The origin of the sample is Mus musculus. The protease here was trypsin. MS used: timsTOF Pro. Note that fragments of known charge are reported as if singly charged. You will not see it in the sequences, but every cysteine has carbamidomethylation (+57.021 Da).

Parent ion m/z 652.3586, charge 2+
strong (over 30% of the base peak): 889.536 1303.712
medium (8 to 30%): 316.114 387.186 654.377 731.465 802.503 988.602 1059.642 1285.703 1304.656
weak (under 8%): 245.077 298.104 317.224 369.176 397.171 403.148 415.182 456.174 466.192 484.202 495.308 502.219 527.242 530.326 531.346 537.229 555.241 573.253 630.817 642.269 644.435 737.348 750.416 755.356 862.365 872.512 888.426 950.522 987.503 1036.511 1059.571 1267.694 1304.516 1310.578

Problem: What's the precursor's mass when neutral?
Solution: 1302.703 Da, which is the difference m/z − 1.00728 multiplied by 2.

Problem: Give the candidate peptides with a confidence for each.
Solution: EDAVSASLK[hydroxyisobutyryl]GLK - 0.90

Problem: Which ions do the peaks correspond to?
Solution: 889.536 (y8); 1303.712 (precursor); 731.465 (y6); 802.503 (y7); 988.602 (y9); 316.114 (b3); 387.186 (a4); 1059.642 (y10); 415.182 (b4); 397.171 (b4-H2O); 644.435 (y5); 484.202 (b5-H2O); 531.346 (y4); 298.104 (b3-H2O); 987.503 (b9); 642.269 (b7-H2O); 555.241 (b6-H2O); 502.219 (b5); 573.253 (b6); 755.356 (b8-H2O); 530.326 (y10^2); 872.512 (y8-NH3); 245.077 (b2)

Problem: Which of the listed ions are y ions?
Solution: y4, y5, y6, y7, y8, y9 and y10.

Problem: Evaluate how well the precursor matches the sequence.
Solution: Calc. m/z 652.3588, error -0.3 ppm.

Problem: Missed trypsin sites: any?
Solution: It has none.

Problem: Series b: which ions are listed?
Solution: b2, b3, b4, b5, b6 and b9.